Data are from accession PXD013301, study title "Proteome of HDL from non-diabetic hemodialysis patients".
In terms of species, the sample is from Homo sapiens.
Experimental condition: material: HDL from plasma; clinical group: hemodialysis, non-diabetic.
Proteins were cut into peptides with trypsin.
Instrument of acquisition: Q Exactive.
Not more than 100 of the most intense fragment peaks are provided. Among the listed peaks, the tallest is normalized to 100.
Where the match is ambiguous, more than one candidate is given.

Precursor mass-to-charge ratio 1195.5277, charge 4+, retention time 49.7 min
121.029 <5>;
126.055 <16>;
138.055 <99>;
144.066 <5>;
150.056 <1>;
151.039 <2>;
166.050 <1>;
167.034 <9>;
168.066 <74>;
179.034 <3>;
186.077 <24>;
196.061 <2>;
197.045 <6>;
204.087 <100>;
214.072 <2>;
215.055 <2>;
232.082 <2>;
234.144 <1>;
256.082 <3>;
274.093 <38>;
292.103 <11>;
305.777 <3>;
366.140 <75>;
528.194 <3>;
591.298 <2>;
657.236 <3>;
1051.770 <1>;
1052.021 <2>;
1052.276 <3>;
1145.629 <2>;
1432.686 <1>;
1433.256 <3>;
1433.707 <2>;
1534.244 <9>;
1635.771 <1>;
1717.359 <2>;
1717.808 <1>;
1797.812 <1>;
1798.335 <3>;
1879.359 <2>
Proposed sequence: no peptide assigned